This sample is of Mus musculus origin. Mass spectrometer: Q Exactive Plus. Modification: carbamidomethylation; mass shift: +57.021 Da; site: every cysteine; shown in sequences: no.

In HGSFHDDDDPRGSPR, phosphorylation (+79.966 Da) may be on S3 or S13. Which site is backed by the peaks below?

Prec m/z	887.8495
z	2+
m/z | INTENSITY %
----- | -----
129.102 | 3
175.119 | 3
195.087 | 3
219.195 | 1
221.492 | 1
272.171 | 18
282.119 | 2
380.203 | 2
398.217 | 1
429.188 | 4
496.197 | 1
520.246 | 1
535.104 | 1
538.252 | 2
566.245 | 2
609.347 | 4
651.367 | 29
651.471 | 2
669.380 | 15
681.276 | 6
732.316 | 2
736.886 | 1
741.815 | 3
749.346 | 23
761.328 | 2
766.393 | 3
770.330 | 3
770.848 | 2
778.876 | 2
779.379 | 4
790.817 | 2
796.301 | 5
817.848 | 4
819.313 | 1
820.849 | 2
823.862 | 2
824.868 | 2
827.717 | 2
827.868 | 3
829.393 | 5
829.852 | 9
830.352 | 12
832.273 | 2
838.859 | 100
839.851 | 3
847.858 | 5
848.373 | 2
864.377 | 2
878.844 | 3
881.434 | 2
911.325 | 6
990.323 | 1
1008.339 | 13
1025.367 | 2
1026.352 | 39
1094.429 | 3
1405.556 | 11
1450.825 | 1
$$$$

A fit to b6 at 681.276, y6 at 749.346 and b9 at 1026.352 is obtained with S13 and not with S3. The modified site is S13, giving HGSFHDDDDPRGS[+79.9663]PR.

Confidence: 0.99
Fragment ions:
  175.12 y1
  195.09 b2
  272.17 y2
  282.12 b3
  398.22 y4-98
  429.19 b4
  496.20 y4
  538.25 a5
  566.25 b5
  651.37 y6-98
  681.28 b6
  732.32 y6-17
  741.82 y13-98^2
  749.35 y6
  766.39 y7-98
  770.33 y14-98^2
  790.82 y13^2
  796.30 b7
  819.31 y14^2
  838.86 precursor-98^2
  864.38 y7
  878.84 precursor-18^2
  881.43 y8-98
  911.33 b8
  1008.34 b9-18
  1026.35 b9
  1094.43 y9
  1405.56 b13-98